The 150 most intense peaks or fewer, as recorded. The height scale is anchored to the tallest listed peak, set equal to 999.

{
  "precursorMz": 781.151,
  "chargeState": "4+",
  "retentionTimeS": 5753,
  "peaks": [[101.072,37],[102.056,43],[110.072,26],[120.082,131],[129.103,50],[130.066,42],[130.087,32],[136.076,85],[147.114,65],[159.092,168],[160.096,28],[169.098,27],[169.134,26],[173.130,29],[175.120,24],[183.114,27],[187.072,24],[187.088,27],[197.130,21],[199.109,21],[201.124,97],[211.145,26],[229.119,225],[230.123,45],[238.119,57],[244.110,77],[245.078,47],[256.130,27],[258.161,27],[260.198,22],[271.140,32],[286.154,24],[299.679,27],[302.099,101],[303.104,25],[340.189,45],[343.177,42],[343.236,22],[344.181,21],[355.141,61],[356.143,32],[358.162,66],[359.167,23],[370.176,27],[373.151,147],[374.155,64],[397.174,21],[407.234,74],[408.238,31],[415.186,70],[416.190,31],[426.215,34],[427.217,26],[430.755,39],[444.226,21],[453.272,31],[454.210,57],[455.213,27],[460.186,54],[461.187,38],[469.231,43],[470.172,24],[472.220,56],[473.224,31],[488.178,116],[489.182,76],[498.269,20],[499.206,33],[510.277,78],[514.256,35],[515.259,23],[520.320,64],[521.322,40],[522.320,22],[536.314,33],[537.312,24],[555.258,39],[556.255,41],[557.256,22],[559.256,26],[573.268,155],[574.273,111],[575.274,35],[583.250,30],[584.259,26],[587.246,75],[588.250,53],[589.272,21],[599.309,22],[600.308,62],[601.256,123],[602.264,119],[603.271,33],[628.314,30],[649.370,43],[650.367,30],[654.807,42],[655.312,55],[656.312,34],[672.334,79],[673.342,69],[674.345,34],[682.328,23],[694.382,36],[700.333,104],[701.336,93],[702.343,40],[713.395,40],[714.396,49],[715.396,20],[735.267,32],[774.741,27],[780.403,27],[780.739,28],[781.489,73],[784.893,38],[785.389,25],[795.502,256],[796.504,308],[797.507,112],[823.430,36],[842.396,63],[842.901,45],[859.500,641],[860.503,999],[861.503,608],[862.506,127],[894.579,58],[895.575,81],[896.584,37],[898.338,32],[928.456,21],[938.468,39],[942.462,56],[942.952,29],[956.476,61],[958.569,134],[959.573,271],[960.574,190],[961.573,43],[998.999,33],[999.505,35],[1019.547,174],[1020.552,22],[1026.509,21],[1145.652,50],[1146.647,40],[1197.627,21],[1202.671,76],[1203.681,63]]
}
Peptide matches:
* AAQAGVAVGDWVLSIDGENAGSLTHIEAQNK, probability 90%
Modifications: none; Molecular formula: C134H213N39O47; Share of listed intensity explained: 9%; Bond coverage: 9 of 30; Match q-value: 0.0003; Protein's organism: Homo sapiens; Order not fixed by the main ion series: A1-Q3, A4-V6, A7-W11, S14-I15, G17-A20, G21-N30
Ion assignments: {"101.07": "Imm-Q", "102.06": "Imm-E", "110.07": "Imm-H", "129.10": "y1-H2O", "130.09": "y1-NH3", "147.11": "y1", "159.09": "Imm-W", "160.10": "Imm-W iso1", "271.14": "b3", "343.18": "y6-NH3++", "498.27": "b6", "599.31": "y11++", "784.89": "y15++", "785.39": "y15++ iso1", "842.40": "y16++", "842.90": "y16++ iso1", "942.46": "y18++", "999.00": "y19++", "999.51": "y19++ iso1", "1026.51": "b11", "1197.63": "y11"}
Looks chimeric with: LDEGWVPLEIM(+15.99)IK (2+, m/z 779.92): b2 229.12, y2 260.20, b3 358.16, y3 407.23, b4 415.19, y4 520.32, b6 700.33, y7 859.50, y8 958.57

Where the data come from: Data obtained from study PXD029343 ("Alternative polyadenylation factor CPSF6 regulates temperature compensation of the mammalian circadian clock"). The sample was taken from Homo sapiens. Experimental condition: strain: U-2 OS; material: cells. Peptides were generated by digestion with trypsin. The instrument in this experiment was Q Exactive HF; ions were fragmented by HCD.